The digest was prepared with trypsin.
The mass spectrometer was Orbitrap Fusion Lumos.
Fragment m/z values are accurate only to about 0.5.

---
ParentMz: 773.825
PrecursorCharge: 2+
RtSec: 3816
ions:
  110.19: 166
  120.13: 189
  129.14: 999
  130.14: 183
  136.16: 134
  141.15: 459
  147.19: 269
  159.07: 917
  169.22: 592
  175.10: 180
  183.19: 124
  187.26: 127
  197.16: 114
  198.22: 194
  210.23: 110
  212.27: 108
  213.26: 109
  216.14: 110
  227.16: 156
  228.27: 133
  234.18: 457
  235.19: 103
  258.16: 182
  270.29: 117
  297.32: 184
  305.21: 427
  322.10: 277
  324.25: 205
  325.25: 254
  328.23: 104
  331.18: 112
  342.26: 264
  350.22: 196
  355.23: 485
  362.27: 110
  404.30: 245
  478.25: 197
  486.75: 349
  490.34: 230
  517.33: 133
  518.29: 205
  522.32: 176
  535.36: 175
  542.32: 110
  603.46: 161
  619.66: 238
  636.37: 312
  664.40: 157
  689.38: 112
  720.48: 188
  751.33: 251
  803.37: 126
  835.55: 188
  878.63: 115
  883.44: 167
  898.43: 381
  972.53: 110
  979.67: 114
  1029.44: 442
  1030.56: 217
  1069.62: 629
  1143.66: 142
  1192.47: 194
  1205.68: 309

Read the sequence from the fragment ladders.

The neutral mass is 1545.635 Da for the 2+ precursor at m/z 773.825.

y series, read from the C-terminus, beginning at water plus a proton (19.018):
y1 147.19: +128.17 = K/Q
y2 234.18: +86.99 = S
y3 362.27: +128.09 = K/Q
y4 522.32: +160.05 = C(+57.02)
y5 636.37: +114.05 = N
y6 751.33: +114.96 = D
y7 898.43: +147.10 = F
y8 1029.44: +131.01 = M
y9 1192.47: +163.03 = Y
Delta (MH+ - last y): 354.17 = a stretch that the mass alone does not identify

The b ions, taken from the N-terminus, build up from a proton (1.007):
b2 169.22: +168.21 = tentatively A + P, order unknown
b3 355.23: +186.01 = W
b4 518.29: +163.06 = Y

The steps fix [168.21]WYMFDNC(cam)(K/Q)S(K/Q), where a mass stands for residues that they leave open.

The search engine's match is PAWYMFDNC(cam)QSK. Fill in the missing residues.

The gap of 168.21 is PA, calculated 168.090.
Whole peptide: calculated 1545.638 Da, measured 1545.635.

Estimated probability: 0.99
Annotated peaks: [(147.19, "y1"), (234.18, "y2"), (362.27, "y3"), (522.32, "y4"), (636.37, "y5"), (751.33, "y6"), (898.43, "y7"), (1029.44, "y8"), (1192.47, "y9"), (169.22, "b2"), (355.23, "b3"), (518.29, "b4"), (129.14, "y1-H2O"), (216.14, "y2-H2O"), (141.15, "a2"), (490.34, "a4"), (883.44, "a7"), (120.13, "imm. F"), (136.16, "imm. Y"), (159.07, "imm. W"), (1030.56, "y8 iso1")]